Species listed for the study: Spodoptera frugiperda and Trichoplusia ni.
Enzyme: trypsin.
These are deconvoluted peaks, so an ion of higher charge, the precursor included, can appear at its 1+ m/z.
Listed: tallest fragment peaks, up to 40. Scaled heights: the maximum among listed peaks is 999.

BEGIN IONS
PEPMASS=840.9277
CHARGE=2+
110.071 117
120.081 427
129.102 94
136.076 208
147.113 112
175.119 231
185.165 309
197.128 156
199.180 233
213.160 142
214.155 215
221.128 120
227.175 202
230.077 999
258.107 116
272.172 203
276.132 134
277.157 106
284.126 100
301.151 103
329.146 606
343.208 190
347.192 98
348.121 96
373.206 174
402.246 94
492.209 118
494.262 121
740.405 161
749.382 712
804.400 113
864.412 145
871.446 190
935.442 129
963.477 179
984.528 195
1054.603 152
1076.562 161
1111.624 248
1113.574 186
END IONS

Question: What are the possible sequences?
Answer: DNVYLIVDPSAFAEK (prob. 99%)

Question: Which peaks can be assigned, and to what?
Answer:
* 230.077 = b2
* 749.382 = y7
* 329.146 = b3
* 120.081 = F immonium
* 185.165 = IV-CO internal
* 199.180 = LI-CO internal
* 136.076 = Y immonium
* 227.175 = LI internal
* 963.477 = y9
* 1076.562 = y10
* 864.412 = y8
* 213.160 = IV internal
* 494.262 = y4
* 492.209 = b4
* 147.113 = y1
* 277.157 = YL internal
* 301.151 = a3
* 347.192 = y3
* 129.102 = y1-H2O

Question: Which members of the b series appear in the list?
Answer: b2, b3 and b4.